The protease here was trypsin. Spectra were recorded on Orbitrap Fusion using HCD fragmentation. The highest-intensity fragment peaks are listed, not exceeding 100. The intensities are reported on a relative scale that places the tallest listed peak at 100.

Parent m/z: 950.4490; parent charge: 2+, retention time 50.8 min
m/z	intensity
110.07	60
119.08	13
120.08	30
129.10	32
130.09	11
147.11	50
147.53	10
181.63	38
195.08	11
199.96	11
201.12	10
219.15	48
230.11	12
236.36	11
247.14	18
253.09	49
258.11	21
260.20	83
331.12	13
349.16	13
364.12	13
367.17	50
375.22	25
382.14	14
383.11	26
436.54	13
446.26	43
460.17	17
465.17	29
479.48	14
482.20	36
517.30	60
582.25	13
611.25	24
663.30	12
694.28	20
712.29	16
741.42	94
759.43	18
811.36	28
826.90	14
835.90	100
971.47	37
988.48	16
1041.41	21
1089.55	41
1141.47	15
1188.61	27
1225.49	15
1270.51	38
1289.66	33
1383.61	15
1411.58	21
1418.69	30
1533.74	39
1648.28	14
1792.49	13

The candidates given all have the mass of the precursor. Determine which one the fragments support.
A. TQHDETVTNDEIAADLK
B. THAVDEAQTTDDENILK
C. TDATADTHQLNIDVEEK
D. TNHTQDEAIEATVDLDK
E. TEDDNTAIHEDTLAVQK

Option: A; peptide: TQHDETVTNDEIAADLK.

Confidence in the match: 99%
Labelled peaks: 835.90 is y15^2, 741.42 is y7-H2O, 260.20 is y2, 517.30 is y5, 110.07 is Imm-H, 147.11 is y1, 367.17 is b3, 253.09 is internal HD, 446.26 is y4, 1089.55 is y10, 1533.74 is y14, 1270.51 is b11, 971.47 is y9-NH3, 482.20 is b4, 1289.66 is y12, 129.10 is y1-H2O, 1418.69 is y13, 465.17 is b4-NH3, 811.36 is b7, 1188.61 is y11, 375.22 is y3, 611.25 is b5, 258.11 is internal AAD, 694.28 is b6-H2O, 759.43 is y7, 460.17 is internal TNDE, 988.48 is y9, 712.29 is b6, 1141.47 is b10, 1383.61 is b12, 826.90 is y15-H2O^2, 349.16 is b3-H2O, 230.11 is b2, 130.09 is y1-NH3, 201.12 is internal TV